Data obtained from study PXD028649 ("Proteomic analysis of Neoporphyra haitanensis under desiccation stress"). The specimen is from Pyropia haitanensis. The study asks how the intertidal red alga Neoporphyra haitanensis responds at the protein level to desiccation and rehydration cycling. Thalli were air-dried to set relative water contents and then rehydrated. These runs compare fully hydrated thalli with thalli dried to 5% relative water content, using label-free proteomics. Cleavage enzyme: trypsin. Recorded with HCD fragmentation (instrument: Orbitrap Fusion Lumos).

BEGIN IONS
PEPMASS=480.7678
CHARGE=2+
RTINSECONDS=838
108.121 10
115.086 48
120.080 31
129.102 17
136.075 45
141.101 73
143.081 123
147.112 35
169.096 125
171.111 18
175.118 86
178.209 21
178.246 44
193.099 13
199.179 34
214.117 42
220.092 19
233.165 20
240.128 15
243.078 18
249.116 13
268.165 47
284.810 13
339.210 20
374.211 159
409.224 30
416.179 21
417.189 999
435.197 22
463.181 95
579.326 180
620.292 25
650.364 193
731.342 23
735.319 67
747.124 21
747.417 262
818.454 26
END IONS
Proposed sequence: AAAPAVAYAR
Probability: 99%
PTMs: none
Chemical formula: C43H69N13O12
Error: +2.3 ppm
Explained intensity: 41%
Backbone bonds with an ion: 6 of 9
Protein match: Uncharacterized protein (I4F81_011886, A0ACC3CHN7)
Location: 89-98
Fragment annotation: [(747.417, "y7"), (650.364, "y6"), (579.326, "y5"), (374.211, "y7++"), (143.081, "b2"), (175.118, "y1"), (115.086, "a2"), (268.165, "int. PAV"), (136.075, "imm(Y)"), (214.117, "b3"), (409.224, "y3"), (818.454, "y8")]